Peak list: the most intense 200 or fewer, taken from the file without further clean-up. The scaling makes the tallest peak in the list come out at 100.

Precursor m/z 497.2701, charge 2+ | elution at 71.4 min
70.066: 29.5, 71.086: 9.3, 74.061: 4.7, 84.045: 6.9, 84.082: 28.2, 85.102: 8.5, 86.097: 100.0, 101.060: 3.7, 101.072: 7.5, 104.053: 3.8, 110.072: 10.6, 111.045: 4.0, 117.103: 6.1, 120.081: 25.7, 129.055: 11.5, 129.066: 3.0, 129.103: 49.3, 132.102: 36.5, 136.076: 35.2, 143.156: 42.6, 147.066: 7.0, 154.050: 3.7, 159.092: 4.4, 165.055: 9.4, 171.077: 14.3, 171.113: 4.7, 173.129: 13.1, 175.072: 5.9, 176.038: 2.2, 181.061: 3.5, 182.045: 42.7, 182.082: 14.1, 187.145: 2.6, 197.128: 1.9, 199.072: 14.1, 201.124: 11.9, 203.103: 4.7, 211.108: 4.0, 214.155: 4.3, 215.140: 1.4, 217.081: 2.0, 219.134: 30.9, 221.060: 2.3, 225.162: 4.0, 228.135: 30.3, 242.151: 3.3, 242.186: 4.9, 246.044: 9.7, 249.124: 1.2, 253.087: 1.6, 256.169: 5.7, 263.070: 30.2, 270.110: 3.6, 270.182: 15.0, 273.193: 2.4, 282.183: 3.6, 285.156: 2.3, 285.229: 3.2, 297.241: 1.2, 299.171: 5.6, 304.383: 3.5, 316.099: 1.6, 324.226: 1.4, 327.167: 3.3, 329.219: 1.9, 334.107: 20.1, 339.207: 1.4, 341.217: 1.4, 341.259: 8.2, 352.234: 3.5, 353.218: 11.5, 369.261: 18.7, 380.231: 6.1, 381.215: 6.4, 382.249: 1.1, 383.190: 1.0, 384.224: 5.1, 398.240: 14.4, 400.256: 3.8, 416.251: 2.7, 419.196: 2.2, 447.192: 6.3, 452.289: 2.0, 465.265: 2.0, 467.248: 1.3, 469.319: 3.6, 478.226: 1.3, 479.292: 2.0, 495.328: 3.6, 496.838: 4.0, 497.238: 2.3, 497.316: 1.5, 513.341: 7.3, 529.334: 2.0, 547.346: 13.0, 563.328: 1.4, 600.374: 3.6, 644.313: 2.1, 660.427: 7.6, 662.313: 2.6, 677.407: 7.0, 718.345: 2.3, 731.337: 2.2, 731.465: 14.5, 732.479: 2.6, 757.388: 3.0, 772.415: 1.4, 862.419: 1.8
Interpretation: DM(+15.99)ALKSLSL (confidence 99%)
PTMs: oxidation on M2; Theoretical neutral mass: 992.5212 Da; Mass error: +4.4 ppm; Intensity explained: 35%; Bonds covered: 6 of 8; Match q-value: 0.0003; Source protein: Unhealthy ribosome biogenesis protein 2 homolog (URB2, Q14146); Residues: 534-542; Species: Homo sapiens; Neutral mass: 992.526 Da
Fragment matches: y1 (132.102), y2 (219.134), y5 (547.346), y6 (660.427), y7 (731.465), b2 (263.070), b3 (334.107), b4 (447.192), b6 (662.313), y2-H2O (201.124), y5-H2O (529.334), b2-CH4SO (199.072), b3-CH4SO (270.110), b3-H2O (316.099), b4-CH4SO (383.190), b6-H2O (644.313), b7-H2O (757.388), a4 (419.196), internal LKS (329.219), internal ALKS (400.256), internal KSLS (416.251), immonium K-NH3 (84.082), immonium L/I (86.097), immonium M (104.053)

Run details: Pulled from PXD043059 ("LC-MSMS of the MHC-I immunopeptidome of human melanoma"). Organism of origin: Homo sapiens. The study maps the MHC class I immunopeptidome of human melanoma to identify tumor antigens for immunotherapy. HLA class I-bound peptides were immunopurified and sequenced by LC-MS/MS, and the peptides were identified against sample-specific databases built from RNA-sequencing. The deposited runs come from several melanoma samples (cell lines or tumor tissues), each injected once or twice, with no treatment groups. Conditions of this sample: extract: MHC class I immunoprecipitated peptides. Proteolytic digestion was not part of the sample preparation. Source instrument: orbitrap.